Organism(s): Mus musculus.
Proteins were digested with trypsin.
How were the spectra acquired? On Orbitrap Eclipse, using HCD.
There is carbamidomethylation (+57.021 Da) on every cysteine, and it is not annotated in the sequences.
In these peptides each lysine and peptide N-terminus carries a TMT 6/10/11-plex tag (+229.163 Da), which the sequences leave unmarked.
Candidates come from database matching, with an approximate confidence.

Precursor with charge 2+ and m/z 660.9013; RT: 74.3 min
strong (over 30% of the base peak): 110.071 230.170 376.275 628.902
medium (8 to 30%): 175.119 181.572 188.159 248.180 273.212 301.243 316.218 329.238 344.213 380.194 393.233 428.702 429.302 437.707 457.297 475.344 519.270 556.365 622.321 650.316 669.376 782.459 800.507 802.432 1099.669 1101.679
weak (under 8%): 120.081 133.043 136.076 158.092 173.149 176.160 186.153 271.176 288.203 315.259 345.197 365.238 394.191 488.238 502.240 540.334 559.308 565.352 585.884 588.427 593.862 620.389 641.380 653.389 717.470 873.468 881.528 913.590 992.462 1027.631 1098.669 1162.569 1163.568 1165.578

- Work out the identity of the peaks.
  intact tag (230.17); a1 (316.22); b1 (344.21); y1 (376.28); a2 (429.30); b2 (457.30); y2 (475.34); b3-CH4SO (540.33); y3 (588.43); precursor-CH4SO++ (628.90); b4-CH4SO (669.38); y4 (717.47); b5-CH4SO (782.46); y5-CH4SO (800.51); b6-CH4SO (881.53); y6-CH4SO (913.59)

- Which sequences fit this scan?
  NLM[Oxidation]EIVK
Match probability: 99%
Next best: none close
Probable second peptide in the scan: VQVMDACLR (2+), giving y1 (175.12); y2 (288.20); y4 (519.27); b3 (556.37); b5 (802.43); b6 (873.47); y8 (992.46)